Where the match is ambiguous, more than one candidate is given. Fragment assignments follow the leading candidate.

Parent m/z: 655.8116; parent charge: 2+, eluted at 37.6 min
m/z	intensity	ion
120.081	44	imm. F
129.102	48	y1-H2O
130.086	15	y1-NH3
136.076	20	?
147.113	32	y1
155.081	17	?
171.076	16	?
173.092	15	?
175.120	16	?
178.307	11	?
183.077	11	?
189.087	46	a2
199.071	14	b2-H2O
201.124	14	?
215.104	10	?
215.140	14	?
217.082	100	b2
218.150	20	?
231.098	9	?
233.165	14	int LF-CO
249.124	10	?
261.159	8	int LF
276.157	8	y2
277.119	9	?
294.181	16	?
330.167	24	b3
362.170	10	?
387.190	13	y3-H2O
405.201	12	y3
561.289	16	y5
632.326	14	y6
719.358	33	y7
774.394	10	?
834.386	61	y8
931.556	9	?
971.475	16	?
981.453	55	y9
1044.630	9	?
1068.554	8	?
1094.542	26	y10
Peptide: SELFDSAGVEEK (0.99)
Calculated monoisotopic mass: 1309.6038 Da; Precursor mass error: +3.7 ppm; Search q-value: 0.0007; Neutral mass: 1309.609 Da

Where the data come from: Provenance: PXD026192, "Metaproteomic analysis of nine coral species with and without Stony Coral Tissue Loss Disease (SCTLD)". The digest was prepared with trypsin. Note that the instrument was Orbitrap Fusion Lumos.